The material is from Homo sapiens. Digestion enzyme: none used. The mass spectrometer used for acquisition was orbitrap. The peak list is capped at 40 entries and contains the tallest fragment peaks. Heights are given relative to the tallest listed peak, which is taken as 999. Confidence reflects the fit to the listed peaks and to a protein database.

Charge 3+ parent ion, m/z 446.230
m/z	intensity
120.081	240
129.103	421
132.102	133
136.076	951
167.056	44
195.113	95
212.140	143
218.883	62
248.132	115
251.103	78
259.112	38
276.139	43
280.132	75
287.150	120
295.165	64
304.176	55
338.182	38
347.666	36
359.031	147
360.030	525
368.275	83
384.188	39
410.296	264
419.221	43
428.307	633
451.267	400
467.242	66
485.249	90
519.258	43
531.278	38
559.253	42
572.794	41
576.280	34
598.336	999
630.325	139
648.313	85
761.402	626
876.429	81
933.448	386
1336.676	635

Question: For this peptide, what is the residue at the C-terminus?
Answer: The residue is leucine or isoleucine (L/I).

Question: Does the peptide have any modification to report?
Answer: Yes, the following: oxidation on M2.

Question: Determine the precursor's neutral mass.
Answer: M = (m/z − 1.00728) × 3 = 1335.668 Da.

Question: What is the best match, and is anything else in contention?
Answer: KM(+15.99)KGDYFRYL [0.99]

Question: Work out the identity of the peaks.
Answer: imm(F) 120.081; y1 132.102; imm(Y) 136.076; b2-CH4SO 212.140; b2-NH3 259.112; b2 276.139; b5-NH3^2 280.132; y2 295.165; int FR 304.176; y3 451.267; int YFR 467.242; y8^2 531.278; b5-NH3 559.253; b5 576.280; y4 598.336; y5 761.402; y6 876.429; y7 933.448; precursor 1336.676